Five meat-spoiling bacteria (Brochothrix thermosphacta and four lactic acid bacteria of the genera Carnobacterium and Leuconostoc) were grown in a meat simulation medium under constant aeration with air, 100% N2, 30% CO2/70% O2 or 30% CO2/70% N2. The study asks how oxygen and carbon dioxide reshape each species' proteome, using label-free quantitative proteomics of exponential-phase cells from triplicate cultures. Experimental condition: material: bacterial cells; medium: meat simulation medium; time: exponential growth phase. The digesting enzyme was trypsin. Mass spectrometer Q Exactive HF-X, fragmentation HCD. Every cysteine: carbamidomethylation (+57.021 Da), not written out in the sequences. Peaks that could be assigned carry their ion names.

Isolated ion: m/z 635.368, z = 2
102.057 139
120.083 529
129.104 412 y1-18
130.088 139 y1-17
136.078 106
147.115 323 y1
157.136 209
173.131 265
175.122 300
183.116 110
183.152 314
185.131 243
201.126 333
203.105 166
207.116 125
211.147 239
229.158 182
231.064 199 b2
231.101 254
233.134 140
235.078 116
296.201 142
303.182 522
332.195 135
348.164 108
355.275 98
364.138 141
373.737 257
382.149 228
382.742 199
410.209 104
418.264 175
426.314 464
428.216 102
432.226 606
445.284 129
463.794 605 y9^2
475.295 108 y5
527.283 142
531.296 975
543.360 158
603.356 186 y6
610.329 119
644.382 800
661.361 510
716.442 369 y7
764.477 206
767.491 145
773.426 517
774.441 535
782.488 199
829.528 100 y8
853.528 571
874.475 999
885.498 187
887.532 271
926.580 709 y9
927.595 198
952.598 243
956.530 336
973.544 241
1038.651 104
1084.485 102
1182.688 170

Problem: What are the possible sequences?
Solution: DDIPIIQGSALK
How sure: 99%

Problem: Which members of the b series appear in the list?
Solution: b2.